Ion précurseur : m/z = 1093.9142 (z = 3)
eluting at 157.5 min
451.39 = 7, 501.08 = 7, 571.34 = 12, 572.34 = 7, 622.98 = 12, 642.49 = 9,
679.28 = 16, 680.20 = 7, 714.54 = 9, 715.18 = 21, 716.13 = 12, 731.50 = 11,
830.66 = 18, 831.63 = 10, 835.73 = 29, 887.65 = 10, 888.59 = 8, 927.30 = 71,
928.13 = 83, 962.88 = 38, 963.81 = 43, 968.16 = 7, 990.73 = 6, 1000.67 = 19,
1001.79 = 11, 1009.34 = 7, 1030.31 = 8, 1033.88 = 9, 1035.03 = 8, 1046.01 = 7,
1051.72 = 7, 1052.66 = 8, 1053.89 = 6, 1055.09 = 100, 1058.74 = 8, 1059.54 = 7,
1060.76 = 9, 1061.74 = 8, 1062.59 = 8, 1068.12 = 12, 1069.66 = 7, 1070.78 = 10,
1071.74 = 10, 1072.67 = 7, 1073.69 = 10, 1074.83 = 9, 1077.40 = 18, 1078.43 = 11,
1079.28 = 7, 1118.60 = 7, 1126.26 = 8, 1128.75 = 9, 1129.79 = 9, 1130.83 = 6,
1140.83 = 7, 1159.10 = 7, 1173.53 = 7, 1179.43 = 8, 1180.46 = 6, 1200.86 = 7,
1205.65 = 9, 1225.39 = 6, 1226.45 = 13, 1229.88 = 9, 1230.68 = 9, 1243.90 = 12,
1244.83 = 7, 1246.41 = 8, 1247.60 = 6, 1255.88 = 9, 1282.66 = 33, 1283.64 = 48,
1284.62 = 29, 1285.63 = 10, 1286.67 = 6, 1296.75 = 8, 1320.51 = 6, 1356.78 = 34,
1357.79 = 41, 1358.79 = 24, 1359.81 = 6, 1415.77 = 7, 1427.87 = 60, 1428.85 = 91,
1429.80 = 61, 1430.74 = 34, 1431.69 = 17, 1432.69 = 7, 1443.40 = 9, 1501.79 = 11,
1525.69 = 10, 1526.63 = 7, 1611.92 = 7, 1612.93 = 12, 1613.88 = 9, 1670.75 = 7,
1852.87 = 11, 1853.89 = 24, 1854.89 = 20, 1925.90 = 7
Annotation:
* 1282.66 = y11+
* 1852.87 = y17+
* 927.30 = y17++
* 962.88 = y18++
* 1140.83 = y21++
* 731.50 = b4+
* 830.66 = b5+
* 887.65 = b6+
* 1000.67 = b7+
* 1128.75 = b8+
* 1356.78 = b10+
* 1427.87 = b11+
* 1611.92 = b13+
* 642.49 = b3-H2O+
* 990.73 = b17-H2O++
* 831.63 = b5+ M+1
* 1001.79 = b7+ M+1
Proposed sequence: [TMTpro]-ILEAVGLQDIAPSPAAFPNFEDSTLFGR (very high)
Mods: a TMTpro tag on the N-terminus
Molecular formula: C144[13C]7H232N34[15N]2O45
Calculated mass: 3278.7148 Da
Matched intensity: 23%
Bonds covered: 9 of 27
From protein: SURP and G-patch domain-containing protein 2 (SUGP2, Q8IX01)
Location: 498-525
Organism: Homo sapiens
Order not shown by the fragments: I1-A4, D9-I10, P12-S13, P14-F17, P18-R28

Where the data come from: The analysed material came from Homo sapiens. Experimental condition: strain: HEK293T; material: cultured cells; extract: AHA-labelled newly synthesized proteins, streptavidin enrichment. Protease: trypsin. Recorded with CID fragmentation (instrument: Orbitrap Fusion Lumos). Low-resolution MS/MS; allow 0.5 m/z on fragment masses.